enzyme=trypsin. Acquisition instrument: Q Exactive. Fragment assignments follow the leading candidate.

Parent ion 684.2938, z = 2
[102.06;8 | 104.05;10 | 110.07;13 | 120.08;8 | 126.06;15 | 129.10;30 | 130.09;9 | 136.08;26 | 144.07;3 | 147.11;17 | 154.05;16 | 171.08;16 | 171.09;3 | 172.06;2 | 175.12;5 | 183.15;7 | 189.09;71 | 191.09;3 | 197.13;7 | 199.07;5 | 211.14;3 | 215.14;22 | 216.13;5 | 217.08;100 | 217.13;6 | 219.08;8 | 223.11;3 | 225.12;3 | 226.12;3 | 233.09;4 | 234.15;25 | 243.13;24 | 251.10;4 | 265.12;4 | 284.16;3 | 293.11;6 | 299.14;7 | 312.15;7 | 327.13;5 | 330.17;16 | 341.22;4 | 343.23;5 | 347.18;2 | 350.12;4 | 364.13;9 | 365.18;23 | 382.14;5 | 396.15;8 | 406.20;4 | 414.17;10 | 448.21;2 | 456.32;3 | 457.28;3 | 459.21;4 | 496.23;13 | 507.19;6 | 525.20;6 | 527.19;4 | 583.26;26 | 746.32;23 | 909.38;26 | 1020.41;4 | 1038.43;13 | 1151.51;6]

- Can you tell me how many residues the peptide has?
  Residue count: 11.

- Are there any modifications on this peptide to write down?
  Modifications to report: none.

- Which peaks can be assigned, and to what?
  Imm-E = 102.06; Imm-M = 104.05; y1-H2O = 129.10; y1-NH3 = 130.09; Imm-Y = 136.08; y1 = 147.11; a2 = 189.09; int SM-CO = 191.09; b2-H2O = 199.07; int EL-CO = 215.14; y2-H2O = 216.13; b2 = 217.08; int SM = 219.08; int YS-CO = 223.11; int EL-H2O = 225.12; int YS-H2O = 233.09; y2 = 234.15; int EL = 243.13; int YS = 251.10; int EY-CO = 265.12; int EY = 293.11; int YY-CO = 299.14; b3-H2O = 312.15; int YY = 327.13; b3 = 330.17; y3-H2O = 347.18; int SMM = 350.12; int YSM-H2O = 364.13; y3 = 365.18; int YSM = 382.14; int YYS-H2O = 396.15; int LEY = 406.20; int YYS = 414.17; b4 = 459.21; y4 = 496.23; y5 = 583.26; y6 = 746.32; y7 = 909.38; y8-H2O = 1020.41; y8 = 1038.43; y9 = 1151.51

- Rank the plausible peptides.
  1. SELEYYSMMSK: 0.99

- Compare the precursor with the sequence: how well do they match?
  The calculated value is m/z 684.2965, and the resulting error is -4.0 ppm.